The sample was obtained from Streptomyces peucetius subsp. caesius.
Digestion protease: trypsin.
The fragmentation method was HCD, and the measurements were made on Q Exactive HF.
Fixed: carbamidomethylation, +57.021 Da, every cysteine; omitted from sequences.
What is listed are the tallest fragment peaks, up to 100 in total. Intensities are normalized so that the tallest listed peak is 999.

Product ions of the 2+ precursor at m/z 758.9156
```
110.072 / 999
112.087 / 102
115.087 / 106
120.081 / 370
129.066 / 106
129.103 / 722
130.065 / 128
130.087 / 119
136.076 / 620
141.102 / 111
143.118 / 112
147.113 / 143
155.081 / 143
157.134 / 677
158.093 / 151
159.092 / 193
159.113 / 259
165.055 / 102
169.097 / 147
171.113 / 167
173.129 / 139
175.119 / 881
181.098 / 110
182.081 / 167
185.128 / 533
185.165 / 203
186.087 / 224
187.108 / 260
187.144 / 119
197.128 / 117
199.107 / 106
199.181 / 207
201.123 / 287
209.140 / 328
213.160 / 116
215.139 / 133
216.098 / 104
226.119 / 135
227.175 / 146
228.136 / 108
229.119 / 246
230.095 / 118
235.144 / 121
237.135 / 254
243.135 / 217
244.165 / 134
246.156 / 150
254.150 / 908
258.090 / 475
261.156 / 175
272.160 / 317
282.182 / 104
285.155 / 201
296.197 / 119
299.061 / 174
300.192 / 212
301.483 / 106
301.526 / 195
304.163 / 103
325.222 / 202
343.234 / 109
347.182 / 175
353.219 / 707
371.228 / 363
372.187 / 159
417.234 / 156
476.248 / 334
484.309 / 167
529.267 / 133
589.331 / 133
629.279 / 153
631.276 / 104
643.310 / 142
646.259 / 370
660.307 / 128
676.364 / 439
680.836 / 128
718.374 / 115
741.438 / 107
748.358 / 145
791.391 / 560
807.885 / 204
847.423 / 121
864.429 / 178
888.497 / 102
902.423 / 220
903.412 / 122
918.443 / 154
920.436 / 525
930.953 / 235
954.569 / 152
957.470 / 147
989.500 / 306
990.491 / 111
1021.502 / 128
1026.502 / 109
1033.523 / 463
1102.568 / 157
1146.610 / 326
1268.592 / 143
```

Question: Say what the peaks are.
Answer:
147.11,y1 +K
261.16,y2 +N
476.25,y4 +SQ
589.33,y5 +L
676.36,y6 +S
791.39,y7 +N(deam)
920.44,y8 +E
1033.52,y9 +I
1146.61,y10 +I
185.13,b2 +AI
272.16,b3 +S
371.23,b4 +V
484.31,b5 +I
129.10,y1-H2O
130.09,y1-NH3
372.19,y3-NH3
902.42,y8-H2O
903.41,y8-NH3
254.15,b3-H2O
353.22,b4-H2O
157.13,a2
244.17,a3
343.23,a4
282.18,int(ISV-H2O)
300.19,int(ISV)

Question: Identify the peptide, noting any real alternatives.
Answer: AISVIIEN(deam)SLSQNK
Conf.: almost certain

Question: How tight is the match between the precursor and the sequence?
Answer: Using the theoretical m/z of 758.9145, one obtains an error of +1.5 ppm.

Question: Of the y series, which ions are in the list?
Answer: y1, y2, y4, y5, y6, y7, y8, y9 and y10.

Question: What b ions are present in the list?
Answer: b2, b3, b4 and b5.

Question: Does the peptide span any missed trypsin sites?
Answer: None.